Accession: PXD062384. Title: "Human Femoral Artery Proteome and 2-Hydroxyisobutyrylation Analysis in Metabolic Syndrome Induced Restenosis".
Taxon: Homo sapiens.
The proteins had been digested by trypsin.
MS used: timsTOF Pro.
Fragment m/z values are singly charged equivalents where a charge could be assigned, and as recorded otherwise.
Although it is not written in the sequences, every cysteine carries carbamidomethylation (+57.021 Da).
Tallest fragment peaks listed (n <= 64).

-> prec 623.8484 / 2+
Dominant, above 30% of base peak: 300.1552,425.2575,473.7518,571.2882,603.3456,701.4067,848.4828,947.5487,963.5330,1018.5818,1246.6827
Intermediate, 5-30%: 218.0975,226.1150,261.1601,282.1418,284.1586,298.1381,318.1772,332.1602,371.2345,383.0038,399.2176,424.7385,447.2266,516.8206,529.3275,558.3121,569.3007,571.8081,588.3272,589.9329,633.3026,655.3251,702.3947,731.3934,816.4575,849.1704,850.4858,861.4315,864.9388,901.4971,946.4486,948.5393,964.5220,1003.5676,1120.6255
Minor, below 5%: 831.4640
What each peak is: y3 +HLR = 425.26; y4 +Y = 588.33; y5 +L = 701.41; y6 +F = 848.48; y6++ = 424.74; y7 +V = 947.55; y8 +A = 1018.58; b3 +DLA = 300.16; b4 +V = 399.22; y4-NH3 = 571.29; y6-NH3 = 831.46; b3-H2O = 282.14
Best hit: DLAVFLYHLR
Conf.: secure
Mass error: -3.8 ppm
Intensity explained: 37%
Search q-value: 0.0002
Protein: Solute carrier family 12 member 4 (SLC12A4, Q9UP95)
Position in protein: 894-903
Organism: Homo sapiens
Residues whose order the peaks leave open: D1-L2, H8-R10